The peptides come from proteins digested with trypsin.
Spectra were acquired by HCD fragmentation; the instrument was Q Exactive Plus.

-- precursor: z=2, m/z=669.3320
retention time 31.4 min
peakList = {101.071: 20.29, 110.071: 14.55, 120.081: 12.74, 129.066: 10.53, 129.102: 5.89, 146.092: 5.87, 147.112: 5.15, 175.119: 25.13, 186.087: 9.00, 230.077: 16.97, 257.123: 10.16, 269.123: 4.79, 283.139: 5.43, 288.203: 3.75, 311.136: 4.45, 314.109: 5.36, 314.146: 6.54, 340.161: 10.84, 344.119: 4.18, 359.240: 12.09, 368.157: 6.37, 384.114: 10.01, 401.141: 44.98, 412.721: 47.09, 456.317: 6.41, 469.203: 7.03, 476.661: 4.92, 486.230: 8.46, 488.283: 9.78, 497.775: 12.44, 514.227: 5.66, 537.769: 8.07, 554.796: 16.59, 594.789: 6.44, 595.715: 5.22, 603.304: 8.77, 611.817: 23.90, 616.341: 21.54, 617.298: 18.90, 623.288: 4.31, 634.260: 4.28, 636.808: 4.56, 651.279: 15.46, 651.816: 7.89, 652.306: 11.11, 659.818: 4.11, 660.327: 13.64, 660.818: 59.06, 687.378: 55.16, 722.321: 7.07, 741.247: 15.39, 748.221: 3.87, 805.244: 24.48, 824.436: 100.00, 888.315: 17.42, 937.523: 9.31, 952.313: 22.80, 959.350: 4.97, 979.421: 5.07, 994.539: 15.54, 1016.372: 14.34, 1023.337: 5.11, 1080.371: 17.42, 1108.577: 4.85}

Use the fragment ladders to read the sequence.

Since the precursor at m/z 669.3320 has charge 2+, its neutral mass is 1336.649 Da.

y-ion ladder, read starting at the C-terminus, from H2O plus a proton (19.018):
y1 175.119: +156.101 = R
y2 288.203: +113.084 = L/I
y3 359.240: +71.037 = A
y4 488.283: +129.043 = E
y5 616.341: +128.058 = Q
y6 687.378: +71.037 = A
y7 824.436: +137.058 = H
y8 937.523: +113.087 = L/I
y9 994.539: +57.016 = G
y10 1108.577: +114.038 = N
MH+ exceeds the last y ion by 229.08, corresponding to a gap that could be D + N

Here is the b series, read from the N-terminus and starting from a proton (1.007):
b2 230.077: +229.070 = a gap that could be D + N
b3 344.119: +114.042 = N
b4 401.141: +57.022 = G
b5 514.227: +113.086 = L/I
b6 651.279: +137.052 = H
b7 722.321: +71.042 = A
b9 979.421: +257.100 = a gap that could be A + W, or C(+57.02) + P, or E + Q
(MH+ - H2O) less the final b ion: 340.23 = a gap, not read here

The steps fix [229.070]NGLHAQEALR, where a mass stands for residues that they leave open. Each L may be isoleucine.

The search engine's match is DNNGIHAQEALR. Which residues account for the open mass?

DN accounts for the 229.070 gap (calc. 229.070).
Calculated mass 1336.648 Da; observed 1336.649 Da.

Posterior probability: 99%
Interpreted peaks:
175.119 y1
288.203 y2
359.240 y3
488.283 y4
616.341 y5
687.378 y6
824.436 y7
412.721 y7 2+
937.523 y8
994.539 y9
497.775 y9 2+
1108.577 y10
554.796 y10 2+
611.817 y11 2+
230.077 b2
344.119 b3
401.141 b4
514.227 b5
651.279 b6
722.321 b7
979.421 b9
603.304 y11-NH3 2+
384.114 b4-NH3
634.260 b6-NH3
486.230 a5
623.288 a6
660.327 parent-H2O 2+
660.818 parent-NH3 2+
101.071 imm Q
110.071 imm H